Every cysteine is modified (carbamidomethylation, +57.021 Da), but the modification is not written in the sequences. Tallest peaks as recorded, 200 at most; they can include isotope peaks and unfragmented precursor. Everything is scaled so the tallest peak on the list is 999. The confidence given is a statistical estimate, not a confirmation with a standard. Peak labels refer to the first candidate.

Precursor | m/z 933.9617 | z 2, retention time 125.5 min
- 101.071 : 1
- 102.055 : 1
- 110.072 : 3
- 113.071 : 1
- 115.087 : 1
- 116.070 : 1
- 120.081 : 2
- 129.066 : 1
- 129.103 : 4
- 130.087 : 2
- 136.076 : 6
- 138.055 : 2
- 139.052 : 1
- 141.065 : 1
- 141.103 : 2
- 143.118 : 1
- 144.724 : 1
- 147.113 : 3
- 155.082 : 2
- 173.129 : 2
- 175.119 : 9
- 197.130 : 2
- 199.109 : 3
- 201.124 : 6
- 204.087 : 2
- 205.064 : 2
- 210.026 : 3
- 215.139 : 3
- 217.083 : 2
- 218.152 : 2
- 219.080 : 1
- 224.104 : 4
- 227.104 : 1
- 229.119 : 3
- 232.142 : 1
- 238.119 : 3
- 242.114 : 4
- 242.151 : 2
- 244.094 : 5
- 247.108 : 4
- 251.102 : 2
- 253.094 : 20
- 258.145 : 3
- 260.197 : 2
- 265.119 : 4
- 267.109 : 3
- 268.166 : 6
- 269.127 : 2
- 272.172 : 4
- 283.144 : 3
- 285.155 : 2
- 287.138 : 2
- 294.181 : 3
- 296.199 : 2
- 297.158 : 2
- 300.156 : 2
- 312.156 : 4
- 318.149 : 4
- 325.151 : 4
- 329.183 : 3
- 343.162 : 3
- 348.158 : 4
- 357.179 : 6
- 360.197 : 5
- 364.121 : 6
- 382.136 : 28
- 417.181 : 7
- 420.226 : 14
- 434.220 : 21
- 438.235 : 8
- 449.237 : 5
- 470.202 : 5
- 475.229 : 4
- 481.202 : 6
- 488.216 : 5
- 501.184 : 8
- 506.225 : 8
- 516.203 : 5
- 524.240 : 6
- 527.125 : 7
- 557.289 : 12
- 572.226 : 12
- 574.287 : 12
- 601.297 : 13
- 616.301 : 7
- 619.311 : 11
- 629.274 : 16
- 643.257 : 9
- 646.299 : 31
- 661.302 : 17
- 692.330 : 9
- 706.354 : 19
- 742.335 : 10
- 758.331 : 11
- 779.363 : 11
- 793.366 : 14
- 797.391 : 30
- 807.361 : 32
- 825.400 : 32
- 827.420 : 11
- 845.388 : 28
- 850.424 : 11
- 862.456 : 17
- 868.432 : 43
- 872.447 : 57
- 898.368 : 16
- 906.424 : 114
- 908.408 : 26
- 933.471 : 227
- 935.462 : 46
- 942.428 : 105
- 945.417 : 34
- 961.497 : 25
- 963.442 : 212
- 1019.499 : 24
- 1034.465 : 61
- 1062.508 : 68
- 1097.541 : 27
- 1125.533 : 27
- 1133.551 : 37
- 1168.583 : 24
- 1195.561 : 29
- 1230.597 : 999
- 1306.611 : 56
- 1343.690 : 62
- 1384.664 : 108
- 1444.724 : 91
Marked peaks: 136.076 = Y immonium | 141.065 = b2-H2O+ | 155.082 = internal GP | 175.119 = y1+ | 197.130 = internal TL-H2O | 215.139 = internal TL | 242.114 = b3-H2O+ | 247.108 = internal TY-H2O | 265.119 = internal TY | 268.166 = internal PAV | 318.149 = internal GPY | 434.220 = y3+ | 506.225 = b5-H2O+ | 524.240 = b5+ | 619.311 = b6-H2O+ | 629.274 = y5-NH3+ | 646.299 = y5+ | 906.424 = y7+ | 945.417 = y8-H2O+ | 961.497 = b10+ | 963.442 = y8+ | 1062.508 = y9+ | 1133.551 = y10+ | 1230.597 = y11+ | 1343.690 = y12+ | 1444.724 = y13+
Match: ASTYTLPAVGPYPDCVR - 99%
Elemental formula: C83H127N21O26S
Explained intensity: 55%
Bond coverage: 10 of 16
Measured neutral mass: 1865.909 Da
Residues whose order the peaks leave open: A1-Y4, P11-Y12, P13-D14, C15-V16

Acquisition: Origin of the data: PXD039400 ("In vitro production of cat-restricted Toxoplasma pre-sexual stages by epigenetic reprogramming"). Species in the dataset: Homo sapiens and Toxoplasma gondii RH. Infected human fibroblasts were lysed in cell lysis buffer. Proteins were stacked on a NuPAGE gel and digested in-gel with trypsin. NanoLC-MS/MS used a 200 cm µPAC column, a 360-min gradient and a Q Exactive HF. Conditions of this sample: strain: RH AP2XII-1 mAID / AP2XI-2 mAID; material: infected human foreskin fibroblast cells; genotype: AP2XII-1 and AP2XI-2 conditional double knockdown (auxin-inducible degron); treatment: indole-3-acetic acid (AP2 depletion); time: 48 h; medium: DMEM with 10% fetal bovine serum. Digestion was done with trypsin. The spectra were recorded on Q Exactive HF.